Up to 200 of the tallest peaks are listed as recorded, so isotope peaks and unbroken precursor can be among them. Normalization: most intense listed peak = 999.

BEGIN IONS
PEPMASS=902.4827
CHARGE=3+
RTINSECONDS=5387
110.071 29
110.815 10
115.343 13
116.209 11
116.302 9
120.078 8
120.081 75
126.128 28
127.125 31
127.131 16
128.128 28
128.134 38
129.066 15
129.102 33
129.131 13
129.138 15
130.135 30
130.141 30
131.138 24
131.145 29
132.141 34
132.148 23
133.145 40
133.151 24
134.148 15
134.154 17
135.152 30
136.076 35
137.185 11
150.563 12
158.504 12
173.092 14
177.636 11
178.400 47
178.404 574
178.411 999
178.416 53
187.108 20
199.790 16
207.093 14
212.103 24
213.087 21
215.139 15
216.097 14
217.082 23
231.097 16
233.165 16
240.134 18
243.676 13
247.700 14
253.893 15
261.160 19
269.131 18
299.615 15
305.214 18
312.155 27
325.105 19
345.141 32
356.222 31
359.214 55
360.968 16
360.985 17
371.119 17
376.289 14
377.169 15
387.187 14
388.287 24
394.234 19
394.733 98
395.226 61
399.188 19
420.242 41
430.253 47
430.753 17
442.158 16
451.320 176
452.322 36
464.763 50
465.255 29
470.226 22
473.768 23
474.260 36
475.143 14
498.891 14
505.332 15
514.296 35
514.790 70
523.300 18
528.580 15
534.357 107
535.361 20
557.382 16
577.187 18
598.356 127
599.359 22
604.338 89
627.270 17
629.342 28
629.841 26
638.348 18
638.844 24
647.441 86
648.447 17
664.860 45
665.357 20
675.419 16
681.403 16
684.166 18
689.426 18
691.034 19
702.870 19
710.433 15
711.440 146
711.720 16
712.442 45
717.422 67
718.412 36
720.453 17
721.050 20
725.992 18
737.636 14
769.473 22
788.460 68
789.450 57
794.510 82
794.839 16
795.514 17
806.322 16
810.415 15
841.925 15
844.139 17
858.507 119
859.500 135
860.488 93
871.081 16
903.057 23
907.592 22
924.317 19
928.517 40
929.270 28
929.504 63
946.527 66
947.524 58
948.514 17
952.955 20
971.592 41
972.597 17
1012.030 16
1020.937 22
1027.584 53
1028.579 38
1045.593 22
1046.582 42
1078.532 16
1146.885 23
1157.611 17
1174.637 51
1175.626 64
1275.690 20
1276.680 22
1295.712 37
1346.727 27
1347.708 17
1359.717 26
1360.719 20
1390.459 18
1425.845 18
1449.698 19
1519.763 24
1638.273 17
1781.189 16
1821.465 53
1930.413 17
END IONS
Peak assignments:
120.08,Imm-F
126.13,reporter ion
127.13,reporter ion
127.13,reporter ion
128.13,reporter ion
128.13,reporter ion
129.13,reporter ion
129.14,reporter ion
130.14,reporter ion
130.14,reporter ion
131.14,reporter ion
131.15,reporter ion
132.14,reporter ion
132.15,reporter ion
133.15,reporter ion
133.15,reporter ion
134.15,reporter ion
134.15,reporter ion
135.15,reporter ion
305.21,tag ion
345.14,int(TAGD)
356.22,y3^2
387.19,int(ASVE)
451.32,y1
452.32,y1 isotope
534.36,y2-CH4SO
535.36,y2-CH4SO isotope
598.36,y2
599.36,y2 isotope
604.34,b3
647.44,y3-CH4SO
648.45,y3-CH4SO isotope
689.43,a4
711.44,y3
712.44,y3 isotope
717.42,b4
788.46,b5
794.51,y4-CH4SO
795.51,y4-CH4SO isotope
858.51,y4
859.50,b6
907.59,y5-CH4SO
928.52,b7-H2O
929.50,b7-NH3
946.53,b7
947.52,b7 isotope
971.59,y5
972.60,y5 isotope
1027.58,b8-H2O
1028.58,b8-H2O isotope
1045.59,b8
1157.61,b9-NH3
1174.64,b9
1275.69,b10
1295.71,y9-CH4SO
1346.73,b11
1359.72,y9
1360.72,y9 isotope
Likeliest peptide: (+304.21)-NGQLAASVETAGDSELFLM(+15.99)K(+304.21) 0.99
PTMs: a TMTpro tag on the N-terminus, oxidation on M19 and a TMTpro tag on K20 | Theoretical neutral mass: 2704.4239 Da | Precursor error: +0.9 ppm | Bond coverage: 14 of 19 | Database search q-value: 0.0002 | Protein match: Fascin (FSCN1, Q16658) | Residues: 360-379 | Taxon: Homo sapiens | Measured neutral mass: 2704.426 Da | Residues the ladder does not order: N1-Q3, G12-E15

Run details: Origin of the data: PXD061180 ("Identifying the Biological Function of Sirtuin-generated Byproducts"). Taxonomy: Homo sapiens. Sample details: strain: HCT116; material: cell lysate; extract: soluble fraction after 48-58 °C heat gradient; multiplexed treatments: water control, O-acetyl-ADP-ribose, ADP-ribose, nicotinamide, NAD, AMP (1 mM each). The protease used was trypsin. Recorded with HCD fragmentation (instrument: Orbitrap Fusion Lumos).